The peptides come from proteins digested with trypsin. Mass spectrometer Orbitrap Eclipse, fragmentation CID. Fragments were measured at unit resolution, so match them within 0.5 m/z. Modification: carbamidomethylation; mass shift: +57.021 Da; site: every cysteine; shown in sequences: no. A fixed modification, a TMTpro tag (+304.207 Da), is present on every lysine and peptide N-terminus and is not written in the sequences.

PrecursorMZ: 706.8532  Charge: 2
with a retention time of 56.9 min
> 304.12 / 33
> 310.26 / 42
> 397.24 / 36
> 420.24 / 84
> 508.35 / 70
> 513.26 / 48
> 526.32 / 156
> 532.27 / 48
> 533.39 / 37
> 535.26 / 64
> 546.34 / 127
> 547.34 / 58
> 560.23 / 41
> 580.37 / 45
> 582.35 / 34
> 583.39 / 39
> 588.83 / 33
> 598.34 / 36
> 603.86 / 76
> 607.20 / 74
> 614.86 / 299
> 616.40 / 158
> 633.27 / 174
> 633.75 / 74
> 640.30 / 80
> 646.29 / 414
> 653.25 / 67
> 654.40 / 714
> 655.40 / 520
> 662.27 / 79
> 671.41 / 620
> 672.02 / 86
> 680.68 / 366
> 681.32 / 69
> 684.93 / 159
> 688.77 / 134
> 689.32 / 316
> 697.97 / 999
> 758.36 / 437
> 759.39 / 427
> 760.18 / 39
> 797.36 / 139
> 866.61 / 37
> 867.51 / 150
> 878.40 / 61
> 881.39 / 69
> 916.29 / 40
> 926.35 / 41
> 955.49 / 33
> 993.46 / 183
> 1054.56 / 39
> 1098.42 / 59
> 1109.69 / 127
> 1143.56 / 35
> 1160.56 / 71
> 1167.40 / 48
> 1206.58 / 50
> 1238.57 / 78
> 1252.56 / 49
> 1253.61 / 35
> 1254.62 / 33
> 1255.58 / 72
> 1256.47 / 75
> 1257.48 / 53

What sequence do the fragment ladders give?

The uncharged mass of the precursor at m/z 706.8532 (2+) is 1411.692 Da.

y series from the C-terminal end, starting value H2O + H+ (19.018):
y? 616.40: +597.38 = a gap, left open
y? 878.40: +262.00 = possibly D + F, or D + M(+15.99), or M + M, or V + Y
y? 993.46: +115.06 = D
Gap from the last y ion to MH+: 419.24 = D with the terminal +304.21

From the N-terminus, the b series, with one proton (1.007) as its origin:
b1 420.24: +419.23 = D with the terminal +304.21
b2 535.26: +115.02 = D
b4 797.36: +262.10 = possibly D + F, or D + M(+15.99), or M + M, or V + Y
b5 926.35: +128.99 = E
b6 1054.56: +128.21 = Q
b7 1167.40: +112.84 = L/I
b8 1238.57: +71.17 = A
Between the last b ion and the whole peptide (MH+ - H2O): 156.12 = R

That gives DD{262.10}EQLAR; these steps do not settle the rest. Any L could be I.

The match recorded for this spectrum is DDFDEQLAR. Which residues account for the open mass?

262.10 = FD (calculated 262.095)
Calculated mass 1411.690 Da; observed 1411.692 Da.

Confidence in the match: 99%
Matched peaks: y5 at 616.40, y7 at 878.40, y8 at 993.46, b1 at 420.24, b2 at 535.26, b4 at 797.36, b5 at 926.35, b6 at 1054.56, b7 at 1167.40, b8 at 1238.57, y5-H2O at 598.34, a3 at 654.40, precursor-H2O^2 at 697.97